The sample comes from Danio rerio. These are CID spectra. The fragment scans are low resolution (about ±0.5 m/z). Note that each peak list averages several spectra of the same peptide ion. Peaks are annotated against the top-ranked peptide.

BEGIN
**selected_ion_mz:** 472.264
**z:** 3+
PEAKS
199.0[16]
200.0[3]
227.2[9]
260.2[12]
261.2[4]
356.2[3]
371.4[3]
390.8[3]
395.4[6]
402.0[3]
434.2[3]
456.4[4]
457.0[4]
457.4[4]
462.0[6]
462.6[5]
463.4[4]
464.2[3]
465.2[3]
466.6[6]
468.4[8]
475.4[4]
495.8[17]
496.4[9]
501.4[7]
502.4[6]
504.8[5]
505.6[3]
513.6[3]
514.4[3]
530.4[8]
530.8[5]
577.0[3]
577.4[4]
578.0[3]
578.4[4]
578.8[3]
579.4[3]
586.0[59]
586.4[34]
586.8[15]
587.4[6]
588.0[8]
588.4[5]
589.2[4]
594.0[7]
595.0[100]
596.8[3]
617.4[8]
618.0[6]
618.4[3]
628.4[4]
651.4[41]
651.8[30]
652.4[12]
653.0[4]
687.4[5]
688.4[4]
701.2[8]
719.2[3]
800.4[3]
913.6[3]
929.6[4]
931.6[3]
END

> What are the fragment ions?
- 227.2: b2
- 260.2: y2
- 356.2: b3
- 530.4: y9^2
- 586.0: y10-H2O^2
- 595.0: y10^2
- 617.4: y5
- 651.4: y11^2
- 931.6: y8

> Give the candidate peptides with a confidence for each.
ILEKENADLELK (confidence 99%)

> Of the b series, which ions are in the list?
b2 and b3.

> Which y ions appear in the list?
y2, y5, y8, y9, y10 and y11.

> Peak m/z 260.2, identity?
The signal at m/z 260.2 corresponds to y2, namely the last 2 residues (LK), charge 1+.

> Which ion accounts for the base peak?
That peak, m/z 595.0, is y10^2: the last 10 residues (EKENADLELK), charge 2+.